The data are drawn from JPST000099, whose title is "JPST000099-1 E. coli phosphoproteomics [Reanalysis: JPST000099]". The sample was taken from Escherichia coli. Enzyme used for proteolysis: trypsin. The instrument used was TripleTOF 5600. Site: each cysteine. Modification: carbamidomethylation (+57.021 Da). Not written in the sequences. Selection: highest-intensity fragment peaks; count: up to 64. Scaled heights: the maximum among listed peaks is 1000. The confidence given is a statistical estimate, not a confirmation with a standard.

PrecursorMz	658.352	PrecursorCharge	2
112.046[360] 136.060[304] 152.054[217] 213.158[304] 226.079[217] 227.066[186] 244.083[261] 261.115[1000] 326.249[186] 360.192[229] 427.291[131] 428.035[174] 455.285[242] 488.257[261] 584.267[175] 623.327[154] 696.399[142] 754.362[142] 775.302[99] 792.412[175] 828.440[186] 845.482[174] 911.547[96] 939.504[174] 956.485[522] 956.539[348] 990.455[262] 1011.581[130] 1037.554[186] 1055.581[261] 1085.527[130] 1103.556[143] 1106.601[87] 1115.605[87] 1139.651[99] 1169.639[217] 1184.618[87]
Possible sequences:
1) VLIEATSNQVNQ (confidence 0.99)
Mods: none | Molecular formula: C55H94N16O21 | Monoisotopic mass: 1314.6779 Da | Explained intensity: 48% | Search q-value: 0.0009 | From protein: D-tagatose-1,6-bisphosphate aldolase subunit GatZ (gatZ, Q8X7H4) | Organism: Escherichia coli | Neutral mass: 1314.689 Da | Cleavage: one end was not made by the enzyme
Annotated peaks: 213.16 b(2); 261.12 y(2); 326.25 b(3); 360.19 y(3); 427.29 a(4); 455.29 b(4); 488.26 y(4); 696.40 b(7)-H2O; 828.44 b(8); 990.46 y(9); 1037.55 b(10)-H2O; 1055.58 b(10); 1085.53 y(10)-H2O; 1103.56 y(10); 1169.64 b(11)